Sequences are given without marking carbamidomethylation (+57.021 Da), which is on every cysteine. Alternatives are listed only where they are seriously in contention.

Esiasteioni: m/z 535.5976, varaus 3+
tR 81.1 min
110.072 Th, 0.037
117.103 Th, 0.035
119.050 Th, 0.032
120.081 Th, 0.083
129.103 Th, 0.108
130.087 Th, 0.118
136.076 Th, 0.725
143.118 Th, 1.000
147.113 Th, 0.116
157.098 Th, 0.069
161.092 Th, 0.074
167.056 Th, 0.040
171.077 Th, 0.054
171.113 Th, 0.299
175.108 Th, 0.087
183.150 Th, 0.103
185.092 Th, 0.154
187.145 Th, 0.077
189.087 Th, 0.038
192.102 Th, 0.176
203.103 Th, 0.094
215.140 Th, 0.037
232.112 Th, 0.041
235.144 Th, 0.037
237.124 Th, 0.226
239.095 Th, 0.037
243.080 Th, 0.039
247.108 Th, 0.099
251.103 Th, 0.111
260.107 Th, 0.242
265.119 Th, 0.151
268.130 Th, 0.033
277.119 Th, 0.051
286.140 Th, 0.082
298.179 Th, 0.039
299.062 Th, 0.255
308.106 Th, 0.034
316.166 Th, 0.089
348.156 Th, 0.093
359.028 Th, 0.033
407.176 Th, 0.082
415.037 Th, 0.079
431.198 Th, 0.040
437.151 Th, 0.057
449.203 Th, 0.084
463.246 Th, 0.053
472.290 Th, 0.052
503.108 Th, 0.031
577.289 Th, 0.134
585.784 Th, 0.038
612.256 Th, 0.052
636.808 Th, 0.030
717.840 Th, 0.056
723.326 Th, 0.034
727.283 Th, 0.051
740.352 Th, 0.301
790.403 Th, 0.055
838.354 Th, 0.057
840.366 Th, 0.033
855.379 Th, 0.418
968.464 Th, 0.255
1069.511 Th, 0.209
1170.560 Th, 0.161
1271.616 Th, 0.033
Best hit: AVYTTTLDYNCRK [99%]
Elemental formula: C69H109N19O23S; Precursor mass error: +2.8 ppm; Matched intensity: 67%; Cleavages seen: 10 of 12; From protein: Refilin-B (RFLNB, Q8N5W9); Position in protein: 176-188; Taxon: Homo sapiens; Precursor neutral mass: 1603.771 Da; Order not shown by the fragments: A1-V2, C11-R12
Labelled peaks:
143.118 a2
136.076 immonium Y
855.379 y6
740.352 y5
171.113 b2
968.464 y7
237.124 int. YT-CO
1069.511 y8
1170.560 y9
185.092 int. TT-H2O
265.119 int. YT
577.289 y4
130.087 y1-NH3
147.113 y1
129.103 y1-H2O
247.108 int. YT-H2O
203.103 int. TT
316.166 b3-H2O
175.108 int. TT-CO
187.145 int. TL-CO
838.354 y6-NH3
717.840 y11^2
463.246 y3
585.784 y9^2
215.140 int. TL
723.326 y5-NH3
1271.616 y10

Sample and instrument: Source organism: Homo sapiens. HEK293T cell lysate digested and fractionated offline into 12 fractions; each fraction analysed by LC-MS/MS on a Q Exactive in duplicate (A/B). The sample: strain: HEK293T; material: cells; method: Q Exactive, data-dependent MS/MS. Digestion of the proteins employed trypsin. Fragmentation technique: HCD.